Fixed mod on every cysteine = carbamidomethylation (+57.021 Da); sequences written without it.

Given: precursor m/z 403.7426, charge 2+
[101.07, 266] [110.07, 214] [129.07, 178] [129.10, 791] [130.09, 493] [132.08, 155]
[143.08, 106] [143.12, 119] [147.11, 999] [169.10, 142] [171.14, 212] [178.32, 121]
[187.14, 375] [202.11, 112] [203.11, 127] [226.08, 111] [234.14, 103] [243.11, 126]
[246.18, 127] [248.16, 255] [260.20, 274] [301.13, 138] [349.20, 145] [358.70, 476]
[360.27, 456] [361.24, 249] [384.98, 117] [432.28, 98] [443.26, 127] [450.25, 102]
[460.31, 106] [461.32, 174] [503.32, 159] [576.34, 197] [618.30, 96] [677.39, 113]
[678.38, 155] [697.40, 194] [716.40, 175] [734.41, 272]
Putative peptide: KFDGIVK
Probability: 0.45
Lower-ranked matches: KFDGLVK [0.45]
The sequence fits with Ile and with Leu.
Observed mass: 805.471 Da
Annotation (top candidate): {"y1": 147.11, "y2": 246.18, "y6": 678.38, "y1-H2O": 129.10, "y1-NH3": 130.09}
Likely also present: VNQGLGHAALTK/3 at m/z 403.56, with y2 248.16, y3 361.24, y4 432.28, y5 503.32, y7 697.40

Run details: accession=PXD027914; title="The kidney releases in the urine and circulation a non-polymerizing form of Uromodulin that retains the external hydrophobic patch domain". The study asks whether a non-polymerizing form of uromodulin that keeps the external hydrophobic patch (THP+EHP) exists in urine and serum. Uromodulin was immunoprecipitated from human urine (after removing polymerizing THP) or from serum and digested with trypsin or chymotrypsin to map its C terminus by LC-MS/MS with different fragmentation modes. Proteins were subjected to digestion with trypsin. The experiment used HCD for fragmentation.